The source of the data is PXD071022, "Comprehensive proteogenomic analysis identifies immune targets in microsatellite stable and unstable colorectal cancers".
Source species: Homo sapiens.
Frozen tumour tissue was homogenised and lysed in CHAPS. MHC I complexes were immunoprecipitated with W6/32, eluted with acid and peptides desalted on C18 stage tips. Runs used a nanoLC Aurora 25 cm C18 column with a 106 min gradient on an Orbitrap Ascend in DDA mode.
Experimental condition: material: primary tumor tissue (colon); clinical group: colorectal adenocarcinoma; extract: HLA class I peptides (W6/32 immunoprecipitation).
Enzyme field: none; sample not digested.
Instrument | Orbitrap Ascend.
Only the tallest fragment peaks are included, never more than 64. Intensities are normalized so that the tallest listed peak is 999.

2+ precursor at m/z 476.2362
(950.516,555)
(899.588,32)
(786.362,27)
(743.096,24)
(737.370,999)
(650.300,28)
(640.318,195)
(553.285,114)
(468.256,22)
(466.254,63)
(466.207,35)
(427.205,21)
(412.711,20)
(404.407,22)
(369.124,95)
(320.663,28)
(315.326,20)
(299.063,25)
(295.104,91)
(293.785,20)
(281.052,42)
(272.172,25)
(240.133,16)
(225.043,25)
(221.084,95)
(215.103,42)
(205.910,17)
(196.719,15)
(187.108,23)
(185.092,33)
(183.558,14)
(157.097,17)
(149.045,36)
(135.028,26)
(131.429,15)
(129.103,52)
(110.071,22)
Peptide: VDPSSGHPR - 0.99
PTMs: none; Theoretical neutral mass: 950.4570 Da; Bond coverage: 5 of 8; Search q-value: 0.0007; Protein: Cilia- and flagella-associated protein 97 (CFAP97, Q9P2B7); Location: 511-519; Protein's organism: Homo sapiens; Precursor neutral mass: 950.458 Da; Order taken from the database: V1-D2, G6-H7, P8-R9
Peak annotations: y7 737.370 | y6 640.318 | y5 553.285 | y4 466.254 | b2 215.103 | internal PSSGH 466.207 | internal PS 185.092 | y6++ 320.663 | y2 272.172 | a2 187.108 | imm(H) 110.071 | internal PS-CO 157.097